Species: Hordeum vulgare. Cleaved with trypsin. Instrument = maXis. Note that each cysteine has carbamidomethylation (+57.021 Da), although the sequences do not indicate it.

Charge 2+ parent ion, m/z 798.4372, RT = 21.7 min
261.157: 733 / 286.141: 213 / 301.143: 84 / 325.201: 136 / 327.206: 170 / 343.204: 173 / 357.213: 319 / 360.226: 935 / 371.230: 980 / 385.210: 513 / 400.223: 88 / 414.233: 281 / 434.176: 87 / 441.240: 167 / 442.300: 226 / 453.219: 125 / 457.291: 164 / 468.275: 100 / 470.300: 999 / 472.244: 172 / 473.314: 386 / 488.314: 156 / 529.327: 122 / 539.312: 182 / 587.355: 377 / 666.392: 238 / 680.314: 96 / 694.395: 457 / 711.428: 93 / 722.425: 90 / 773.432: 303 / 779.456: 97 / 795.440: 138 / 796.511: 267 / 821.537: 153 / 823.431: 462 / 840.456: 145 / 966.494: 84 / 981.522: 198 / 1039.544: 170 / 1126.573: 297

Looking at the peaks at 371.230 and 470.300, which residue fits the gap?
The match is valine (V): gap 99.070, residue mass 99.068.

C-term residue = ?
That is lysine (K).

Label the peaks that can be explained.
y(2) 261.157
y(3) 360.226
y(4) 473.314
y(5) 587.355
y(6) 773.432
y(8) 1039.544
y(9) 1126.573
b(3) 371.230
b(4) 470.300
b(6) 694.395
b(7) 823.431
y(3)-NH3 343.204
a(7) 795.440
internal-NLV 327.206
internal-KEV 357.213

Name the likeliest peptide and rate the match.
1. IKEVSHEWNLVNK (99%)